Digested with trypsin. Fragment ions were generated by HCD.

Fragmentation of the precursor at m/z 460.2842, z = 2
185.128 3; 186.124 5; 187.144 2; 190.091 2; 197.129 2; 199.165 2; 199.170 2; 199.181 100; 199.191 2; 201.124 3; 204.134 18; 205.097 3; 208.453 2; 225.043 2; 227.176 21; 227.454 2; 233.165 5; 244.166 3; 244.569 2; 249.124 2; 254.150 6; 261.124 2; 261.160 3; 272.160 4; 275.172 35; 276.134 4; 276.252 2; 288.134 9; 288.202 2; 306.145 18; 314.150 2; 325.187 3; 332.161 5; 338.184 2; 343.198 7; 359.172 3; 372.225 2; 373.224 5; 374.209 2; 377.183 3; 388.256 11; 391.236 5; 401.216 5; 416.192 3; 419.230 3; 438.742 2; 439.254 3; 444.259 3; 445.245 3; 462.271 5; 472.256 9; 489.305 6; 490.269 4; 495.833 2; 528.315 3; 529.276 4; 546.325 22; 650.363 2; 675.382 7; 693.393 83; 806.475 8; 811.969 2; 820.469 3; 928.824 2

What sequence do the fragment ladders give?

For precursor m/z 460.2842 and charge 2+: neutral mass 918.554 Da.

y series | from C-terminus | start H2O + H+ (19.018):
y2 204.134: +185.116 = a gap that could be G + K
y3 275.172: +71.038 = A
y4 388.256: +113.084 = L/I
y5 489.305: +101.049 = T
y6 546.325: +57.020 = G
y7 693.393: +147.068 = F
y8 806.475: +113.082 = L/I
Remainder from the last y ion to MH+: 113.09 = L/I

Result: LLFGTLA[gap 185.116], incomplete where a mass is shown. Any L could be I.

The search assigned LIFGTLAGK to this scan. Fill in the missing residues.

185.116 Da is GK, whose residues add up to 185.116.
Calculated mass 918.554 Da; observed 918.554 Da.

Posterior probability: 99%
Identified fragments: 185.128: LA internal; 186.124: y2-H2O; 199.181: a2; 204.134: y2; 205.097: FG internal; 227.176: b2; 233.165: IF-CO internal; 254.150: GTL-H2O internal; 261.160: IF internal; 272.160: GTL internal; 275.172: y3; 288.134: FGT-H2O internal; 306.145: FGT internal; 343.198: GTLA internal; 388.256: y4; 419.230: IFGT internal; 489.305: y5; 528.315: y6-H2O; 546.325: y6; 675.382: y7-H2O; 693.393: y7; 806.475: y8